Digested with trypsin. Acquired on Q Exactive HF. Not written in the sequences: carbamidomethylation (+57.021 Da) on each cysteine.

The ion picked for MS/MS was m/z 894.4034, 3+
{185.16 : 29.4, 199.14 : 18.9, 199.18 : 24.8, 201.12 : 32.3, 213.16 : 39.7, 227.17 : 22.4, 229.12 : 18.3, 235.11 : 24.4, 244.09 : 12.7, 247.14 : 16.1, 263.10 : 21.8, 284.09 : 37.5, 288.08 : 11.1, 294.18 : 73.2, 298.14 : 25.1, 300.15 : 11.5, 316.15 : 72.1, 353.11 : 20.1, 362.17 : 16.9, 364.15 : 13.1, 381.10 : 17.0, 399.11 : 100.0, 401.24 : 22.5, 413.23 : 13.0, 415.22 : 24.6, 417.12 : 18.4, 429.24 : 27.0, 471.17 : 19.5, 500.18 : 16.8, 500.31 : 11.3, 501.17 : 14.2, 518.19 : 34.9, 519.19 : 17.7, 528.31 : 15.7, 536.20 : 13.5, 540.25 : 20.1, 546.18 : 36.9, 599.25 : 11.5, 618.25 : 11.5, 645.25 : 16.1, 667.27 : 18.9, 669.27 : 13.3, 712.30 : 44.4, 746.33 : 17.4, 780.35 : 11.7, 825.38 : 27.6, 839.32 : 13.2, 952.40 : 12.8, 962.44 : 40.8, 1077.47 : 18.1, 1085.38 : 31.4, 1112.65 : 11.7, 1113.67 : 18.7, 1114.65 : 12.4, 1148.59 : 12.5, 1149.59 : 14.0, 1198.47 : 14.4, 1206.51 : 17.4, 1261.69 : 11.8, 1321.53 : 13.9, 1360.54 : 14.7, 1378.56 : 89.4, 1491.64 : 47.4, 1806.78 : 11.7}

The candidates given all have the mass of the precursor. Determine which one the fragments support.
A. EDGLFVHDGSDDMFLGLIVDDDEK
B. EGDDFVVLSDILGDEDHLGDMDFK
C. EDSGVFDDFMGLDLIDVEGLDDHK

Answer: B, EGDDFVVLSDILGDEDHLGDMDFK. b and y ion matches: 0 for A, 12 for B and 0 for C.

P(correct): 99%
Peaks accounted for:
ion	m/z
int(VL-CO)	185.16
int(VV)	199.14
int(IL-CO)	199.18
int(LS)	201.12
int(VL)	213.16
int(IL)	227.17
int(DI)	229.12
int(DF-CO)	235.11
int(FV)	247.14
int(DF)	263.10
b3-H2O	284.09
int(GDD)	288.08
y2	294.18
int(LSD-H2O)	298.14
int(LSD)	316.15
int(DFV)	362.17
b4-H2O	399.11
int(VLSD)	415.22
b4	417.12
int(LSDI)	429.24
y4	540.25
b5-H2O	546.18
b6-H2O	645.25
y6	712.30
y7	825.38
b9	962.44
b10	1077.47
y10	1206.51
y11	1321.53
y12-H2O	1360.54
y12	1378.56
y13	1491.64
y16	1806.78